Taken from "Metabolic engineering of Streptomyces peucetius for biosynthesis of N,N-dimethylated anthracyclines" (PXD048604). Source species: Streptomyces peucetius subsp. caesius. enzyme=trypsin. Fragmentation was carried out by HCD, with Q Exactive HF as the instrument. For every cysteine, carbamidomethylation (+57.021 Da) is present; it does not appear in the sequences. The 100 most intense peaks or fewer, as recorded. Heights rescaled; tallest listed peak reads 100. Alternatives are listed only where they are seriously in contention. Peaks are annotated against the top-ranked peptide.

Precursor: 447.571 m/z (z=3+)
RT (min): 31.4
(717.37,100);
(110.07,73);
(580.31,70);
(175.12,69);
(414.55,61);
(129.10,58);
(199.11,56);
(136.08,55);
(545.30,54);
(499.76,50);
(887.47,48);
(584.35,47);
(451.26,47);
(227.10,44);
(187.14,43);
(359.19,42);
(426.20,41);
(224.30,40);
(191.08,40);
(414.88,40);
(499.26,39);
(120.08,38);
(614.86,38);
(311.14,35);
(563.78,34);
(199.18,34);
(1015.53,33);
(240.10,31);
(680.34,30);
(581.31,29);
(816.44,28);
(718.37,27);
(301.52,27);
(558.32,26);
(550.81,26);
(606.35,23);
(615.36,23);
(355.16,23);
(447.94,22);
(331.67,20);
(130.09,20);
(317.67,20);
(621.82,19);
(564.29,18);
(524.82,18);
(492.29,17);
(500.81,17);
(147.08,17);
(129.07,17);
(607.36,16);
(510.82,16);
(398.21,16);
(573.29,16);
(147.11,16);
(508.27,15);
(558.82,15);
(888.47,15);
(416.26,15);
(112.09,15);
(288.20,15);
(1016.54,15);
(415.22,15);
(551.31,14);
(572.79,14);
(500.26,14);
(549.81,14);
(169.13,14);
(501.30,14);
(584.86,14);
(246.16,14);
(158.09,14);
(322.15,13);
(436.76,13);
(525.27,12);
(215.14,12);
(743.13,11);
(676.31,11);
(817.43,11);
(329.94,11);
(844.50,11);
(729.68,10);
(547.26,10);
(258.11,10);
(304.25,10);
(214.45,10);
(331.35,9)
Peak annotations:
- y1 +R, 175.12
- y2 +L, 288.20
- y3 +Y, 451.26
- y4 +E, 580.31
- y5 +H, 717.37
- y5++, 359.19
- y6 +V, 816.44
- y7 +A, 887.47
- y8 +Q, 1015.53
- y8++, 508.27
- y9++ +E, 572.79
- y10+++ +P, 414.55
- b5, 525.27
- y1-NH3, 158.09
- y8-H2O++, 499.26
- y8-NH3++, 499.76
- y9-H2O++, 563.78
- a2, 169.13
- int. PEQ, 355.16
- int. PEQA, 426.20
- imm. H, 110.07
- imm. R-NH3, 112.09
- imm. Y, 136.08
- y10+++ iso1, 414.88
- y10+++ iso2, 415.22
- y8-NH3++ iso1, 500.26
- y9-H2O++ iso1, 564.29
- y9++ iso1, 573.29
- y4 iso1, 581.31
- y5 iso1, 718.37
Proposed peptide: VPEQAVHEYLR [secure]
Chemical formula: C60H93N17O18
Monoisotopic mass: 1339.6884 Da
Explained intensity: 46%
Cleavages seen: 10 of 10
Source protein: Helix-turn-helix domain-containing protein (OGH68_20745, A0ABY6IBR2)
Residues: 51-61
Protein's organism: Streptomyces peucetius